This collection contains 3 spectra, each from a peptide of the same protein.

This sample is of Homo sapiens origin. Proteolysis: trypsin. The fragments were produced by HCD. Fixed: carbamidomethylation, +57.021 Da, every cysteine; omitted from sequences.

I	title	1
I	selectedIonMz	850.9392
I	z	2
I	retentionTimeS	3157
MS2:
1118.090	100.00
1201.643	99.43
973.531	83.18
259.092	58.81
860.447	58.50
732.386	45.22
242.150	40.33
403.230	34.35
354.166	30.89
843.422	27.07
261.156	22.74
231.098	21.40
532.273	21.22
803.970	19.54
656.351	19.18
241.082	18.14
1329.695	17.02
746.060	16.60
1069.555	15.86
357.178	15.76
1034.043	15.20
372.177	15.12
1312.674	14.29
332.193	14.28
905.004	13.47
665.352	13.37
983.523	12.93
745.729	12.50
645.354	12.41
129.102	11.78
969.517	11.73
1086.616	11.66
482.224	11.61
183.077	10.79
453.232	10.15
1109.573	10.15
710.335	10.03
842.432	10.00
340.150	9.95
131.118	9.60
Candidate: EELQN(deam)LIQSLEAANK, probability 99%
Annotated peaks: 261.156 -> y2 +NK, 332.193 -> y3 +A, 403.230 -> y4 +A, 532.273 -> y5 +E, 645.354 -> y6 +L, 732.386 -> y7 +S, 860.447 -> y8 +Q, 973.531 -> y9 +I, 1086.616 -> y10 +L, 1201.643 -> y11 +N(deam), 1329.695 -> y12 +Q, 665.352 -> y12^2, 259.092 -> b2 +EE, 372.177 -> b3 +L, 129.102 -> y1-18, 843.422 -> y8-17, 1312.674 -> y12-17, 656.351 -> y12-18^2, 241.082 -> b2-18, 354.166 -> b3-18, 482.224 -> b4-18, 710.335 -> b6-18, 231.098 -> a2, 842.432 -> p-17^2, 242.150 -> internal LQ, 357.178 -> internal LQN(deam)

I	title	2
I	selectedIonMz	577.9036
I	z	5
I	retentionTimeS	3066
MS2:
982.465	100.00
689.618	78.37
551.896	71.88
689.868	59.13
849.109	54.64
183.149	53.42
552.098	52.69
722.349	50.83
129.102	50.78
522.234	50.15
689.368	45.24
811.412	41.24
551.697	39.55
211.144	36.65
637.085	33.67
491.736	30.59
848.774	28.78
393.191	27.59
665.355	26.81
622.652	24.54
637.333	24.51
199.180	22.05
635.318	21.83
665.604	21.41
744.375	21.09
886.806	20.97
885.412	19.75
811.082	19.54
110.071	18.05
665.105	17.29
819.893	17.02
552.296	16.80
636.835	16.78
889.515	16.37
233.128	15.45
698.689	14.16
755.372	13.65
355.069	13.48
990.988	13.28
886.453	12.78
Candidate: MPLLSLHLDVKENGEVKPYSIEMSR, probability 99%
Annotated peaks: 393.191 -> y3 +MSR, 522.234 -> y4 +E, 635.318 -> y5 +I, 722.349 -> y6 +S, 885.412 -> y7 +Y, 982.465 -> y8 +P, 491.736 -> y8^2, 755.372 -> y13^2, 819.893 -> y14^2 +E, 622.652 -> y16^3 +VK, 990.988 -> y17^2 +D, 698.689 -> y18^3 +L, 744.375 -> y19^3 +H, 811.082 -> y21^3 +SL, 848.774 -> y22^3 +L, 551.697 -> y24^5 +PL, 110.071 -> Imm-H, 551.896 -> y24^5 M+1, 552.098 -> y24^5 M+2, 552.296 -> y24^5 M+3, 811.412 -> y21^3 M+1, 849.109 -> y22^3 M+1

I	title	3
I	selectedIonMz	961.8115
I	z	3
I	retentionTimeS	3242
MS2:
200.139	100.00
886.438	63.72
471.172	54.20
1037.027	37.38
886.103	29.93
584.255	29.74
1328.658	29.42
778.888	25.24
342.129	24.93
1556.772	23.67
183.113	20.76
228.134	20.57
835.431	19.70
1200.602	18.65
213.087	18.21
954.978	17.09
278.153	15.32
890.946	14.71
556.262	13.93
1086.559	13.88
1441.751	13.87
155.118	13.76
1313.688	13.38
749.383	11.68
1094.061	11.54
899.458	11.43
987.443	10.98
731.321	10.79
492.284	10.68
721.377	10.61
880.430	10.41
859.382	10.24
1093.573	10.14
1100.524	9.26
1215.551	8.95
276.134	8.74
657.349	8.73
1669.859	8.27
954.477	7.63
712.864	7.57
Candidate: NLPDEEIFQQLN(deam)QLNSLHQETIMK, probability 98%
Annotated peaks: 278.153 -> y2 +MK, 492.284 -> y4 +TI, 749.383 -> y6 +QE, 886.438 -> y7 +H, 1086.559 -> y9 +SL, 1200.602 -> y10 +N, 1313.688 -> y11 +L, 657.349 -> y11^2, 1441.751 -> y12 +Q, 721.377 -> y12^2, 1556.772 -> y13 +N(deam), 778.888 -> y13^2, 1669.859 -> y14 +L, 835.431 -> y14^2, 899.458 -> y15^2 +Q, 1037.027 -> y17^2 +FQ, 1093.573 -> y18^2 +I, 1328.658 -> y22^2, 886.103 -> y22^3, 228.134 -> b2 +NL, 712.864 -> y12-17^2, 890.946 -> y15-17^2, 954.477 -> y16-18^2, 954.978 -> y16-17^2, 200.139 -> a2, 213.087 -> internal PD, 276.134 -> internal FQ, 342.129 -> internal PDE, 471.172 -> internal PDEE, 584.255 -> internal PDEEI, 731.321 -> internal PDEEIF

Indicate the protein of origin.
COMM domain-containing protein 8 (COMMD8, Q9NX08).

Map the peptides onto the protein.
NLPDEEIFQQLNQLNSLHQETIMK (69-92), MPLLSLHLDVKENGEVKPYSIEMSR (138-162), EELQNLIQSLEAANK (163-177).

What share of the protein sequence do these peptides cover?
Sequence coverage: 64/183 residues, 35%.